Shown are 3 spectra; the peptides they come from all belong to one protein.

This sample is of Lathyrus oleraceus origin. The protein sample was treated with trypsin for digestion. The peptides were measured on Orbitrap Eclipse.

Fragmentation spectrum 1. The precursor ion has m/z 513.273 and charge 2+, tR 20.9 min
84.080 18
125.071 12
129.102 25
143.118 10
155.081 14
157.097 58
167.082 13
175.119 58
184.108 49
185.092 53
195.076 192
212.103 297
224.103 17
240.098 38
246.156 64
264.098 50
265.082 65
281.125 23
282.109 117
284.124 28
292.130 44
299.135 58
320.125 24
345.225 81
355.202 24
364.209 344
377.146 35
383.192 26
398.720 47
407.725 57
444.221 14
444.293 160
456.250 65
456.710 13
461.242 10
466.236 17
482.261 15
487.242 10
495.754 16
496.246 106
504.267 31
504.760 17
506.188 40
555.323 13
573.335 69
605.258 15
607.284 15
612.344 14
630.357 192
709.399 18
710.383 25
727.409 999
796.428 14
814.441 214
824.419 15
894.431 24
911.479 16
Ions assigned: {"175.119": "y1", "246.156": "y2", "345.225": "y3", "444.293": "y4", "573.335": "y5", "630.357": "y6", "727.409": "y7", "364.209": "y7 2+", "814.441": "y8", "407.725": "y8 2+", "456.250": "y9 2+", "212.103": "b2", "299.135": "b3", "555.323": "y5-H2O", "612.344": "y6-H2O", "709.399": "y7-H2O", "710.383": "y7-NH3", "355.202": "y7-H2O 2+", "796.428": "y8-H2O", "398.720": "y8-H2O 2+", "195.076": "b2-NH3", "281.125": "b3-H2O", "282.109": "b3-NH3", "184.108": "a2", "504.267": "parent-H2O 2+", "504.760": "parent-NH3 2+", "155.081": "internal PG", "157.097": "internal PS-CO", "167.082": "internal PS-H2O", "185.092": "internal PS", "284.124": "internal PGE", "383.192": "internal PGEV", "482.261": "internal PGEVV"}
Suggested sequence: NPSPGEVVAR
Assignment confidence: 0.99

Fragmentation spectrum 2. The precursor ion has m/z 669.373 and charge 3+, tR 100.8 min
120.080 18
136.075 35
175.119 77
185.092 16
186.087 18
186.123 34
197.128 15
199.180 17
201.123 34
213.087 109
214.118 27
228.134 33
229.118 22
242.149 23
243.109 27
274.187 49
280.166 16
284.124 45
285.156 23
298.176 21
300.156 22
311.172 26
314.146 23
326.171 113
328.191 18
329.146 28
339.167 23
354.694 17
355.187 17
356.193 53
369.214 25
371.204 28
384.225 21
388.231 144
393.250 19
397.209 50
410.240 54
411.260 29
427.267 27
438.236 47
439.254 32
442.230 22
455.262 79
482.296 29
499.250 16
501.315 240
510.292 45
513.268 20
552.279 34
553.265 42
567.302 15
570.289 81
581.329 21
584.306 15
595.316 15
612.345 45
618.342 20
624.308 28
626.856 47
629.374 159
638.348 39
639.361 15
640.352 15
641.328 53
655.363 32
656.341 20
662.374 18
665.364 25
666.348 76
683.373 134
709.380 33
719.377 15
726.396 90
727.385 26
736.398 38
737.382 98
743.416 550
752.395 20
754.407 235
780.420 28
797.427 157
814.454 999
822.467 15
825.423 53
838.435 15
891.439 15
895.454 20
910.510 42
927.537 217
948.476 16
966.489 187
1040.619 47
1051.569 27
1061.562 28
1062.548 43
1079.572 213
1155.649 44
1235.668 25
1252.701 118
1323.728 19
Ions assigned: {"175.119": "y1", "274.187": "y2", "388.231": "y3", "501.315": "y4", "629.374": "y5", "743.416": "y6", "814.454": "y7", "927.537": "y8", "1040.619": "y9", "1155.649": "y10", "1252.701": "y11", "626.856": "y11 2+", "1323.728": "y12", "662.374": "y12 2+", "242.149": "b3", "356.193": "b4", "455.262": "b5", "570.289": "b6", "683.373": "b7", "754.407": "b8", "966.489": "b10", "1079.572": "b11", "371.204": "y3-NH3", "612.345": "y5-NH3", "726.396": "y6-NH3", "797.427": "y7-NH3", "910.510": "y8-NH3", "1235.668": "y11-NH3", "618.342": "y11-NH3 2+", "339.167": "b4-NH3", "438.236": "b5-NH3", "552.279": "b6-H2O", "553.265": "b6-NH3", "665.364": "b7-H2O", "666.348": "b7-NH3", "736.398": "b8-H2O", "737.382": "b8-NH3", "948.476": "b10-H2O", "1061.562": "b11-H2O", "1062.548": "b11-NH3", "427.267": "a5", "185.092": "internal PD-CO", "186.087": "internal AN", "186.123": "internal NV-CO", "201.123": "internal DI-CO", "213.087": "internal PD", "214.118": "internal NV", "228.134": "internal LN", "229.118": "internal DI", "243.109": "internal NQ", "284.124": "internal APD", "285.156": "internal GLN", "300.156": "internal DIA", "314.146": "internal ANQ", "326.171": "internal PDL", "329.146": "internal NVD", "384.225": "internal GLNV", "397.209": "internal DIAP", "439.254": "internal PDLI", "442.230": "internal LNVD", "510.292": "internal PDLIA"}
Suggested sequence: AGLNVDIAPDLIANQLNVR
Assignment confidence: 0.99

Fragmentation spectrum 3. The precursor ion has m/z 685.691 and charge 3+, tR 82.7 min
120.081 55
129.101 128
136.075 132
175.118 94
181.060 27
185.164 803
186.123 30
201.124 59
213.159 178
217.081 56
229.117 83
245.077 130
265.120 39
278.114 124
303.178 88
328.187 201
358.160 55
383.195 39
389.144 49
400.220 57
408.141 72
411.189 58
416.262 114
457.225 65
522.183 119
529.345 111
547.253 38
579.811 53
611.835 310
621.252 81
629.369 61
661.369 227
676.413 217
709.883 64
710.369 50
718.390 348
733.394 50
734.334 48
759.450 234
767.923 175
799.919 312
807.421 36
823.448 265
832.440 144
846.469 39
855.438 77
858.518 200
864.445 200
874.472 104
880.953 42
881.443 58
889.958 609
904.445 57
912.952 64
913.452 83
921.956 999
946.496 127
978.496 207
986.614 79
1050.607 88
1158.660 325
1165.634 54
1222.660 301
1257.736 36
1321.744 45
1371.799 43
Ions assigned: {"175.118": "y1", "303.178": "y2", "416.262": "y3", "529.345": "y4", "676.413": "y5", "823.448": "y6", "1050.607": "y8", "1165.634": "y9", "1222.660": "y10", "611.835": "y10 2+", "661.369": "y11 2+", "718.390": "y12 2+", "799.919": "y13 2+", "864.445": "y14 2+", "921.956": "y15 2+", "978.496": "y16 2+", "213.159": "b2", "328.187": "b3", "457.225": "b4", "734.334": "b6", "759.450": "y6-CH4SO", "858.518": "y7-CH4SO", "986.614": "y8-CH4SO", "1158.660": "y10-CH4SO", "1257.736": "y11-CH4SO", "629.369": "y11-CH4SO 2+", "709.883": "y12-NH3 2+", "767.923": "y13-CH4SO 2+", "832.440": "y14-CH4SO 2+", "855.438": "y14-H2O 2+", "889.958": "y15-CH4SO 2+", "912.952": "y15-H2O 2+", "913.452": "y15-NH3 2+", "946.496": "y16-CH4SO 2+", "185.164": "a2", "201.124": "internal LD-CO", "217.081": "internal DE-CO", "229.117": "internal LD", "245.077": "internal DE", "278.114": "internal YN", "358.160": "internal LDE", "400.220": "internal VGDK", "408.141": "internal DEY", "522.183": "internal DEYN", "120.081": "imm(F)", "136.075": "imm(Y)"}
Suggested sequence: VLDEYNVGDKVM[Oxidation]FLIQR
Assignment confidence: 0.99

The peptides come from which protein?
Protease Do-like 8 (KIW84_011892, A0A9D5BG97, Pisum sativum).

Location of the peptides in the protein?
NPSPGEVVAR (184-193), AGLNVDIAPDLIANQLNVR (349-367), VLDEYNVGDKVMFLIQR (420-436).

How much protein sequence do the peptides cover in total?
46 out of 452 residues (10%).